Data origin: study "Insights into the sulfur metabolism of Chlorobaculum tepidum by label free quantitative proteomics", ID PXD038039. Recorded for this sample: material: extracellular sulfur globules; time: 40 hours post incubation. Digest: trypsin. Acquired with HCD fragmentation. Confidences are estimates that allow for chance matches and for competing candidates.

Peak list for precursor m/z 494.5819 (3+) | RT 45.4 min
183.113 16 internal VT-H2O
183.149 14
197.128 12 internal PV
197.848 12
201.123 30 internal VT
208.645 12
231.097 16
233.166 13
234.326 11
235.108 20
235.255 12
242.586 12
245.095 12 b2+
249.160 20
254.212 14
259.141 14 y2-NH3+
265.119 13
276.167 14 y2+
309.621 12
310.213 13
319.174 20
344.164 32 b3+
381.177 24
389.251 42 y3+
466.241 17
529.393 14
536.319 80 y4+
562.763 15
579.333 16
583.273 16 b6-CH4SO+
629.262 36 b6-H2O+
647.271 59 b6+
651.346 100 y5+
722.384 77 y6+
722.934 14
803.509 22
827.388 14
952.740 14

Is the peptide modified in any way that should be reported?
Yes. What should be reported: oxidation on M1.

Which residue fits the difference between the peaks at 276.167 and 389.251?
The gap is 113.084, which matches leucine or isoleucine (L/I), residue mass 113.084.

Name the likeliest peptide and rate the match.
M(ox)PVTDSIADFITR
Match confidence: 99%
Not ruled out: none in contention

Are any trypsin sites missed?
None present.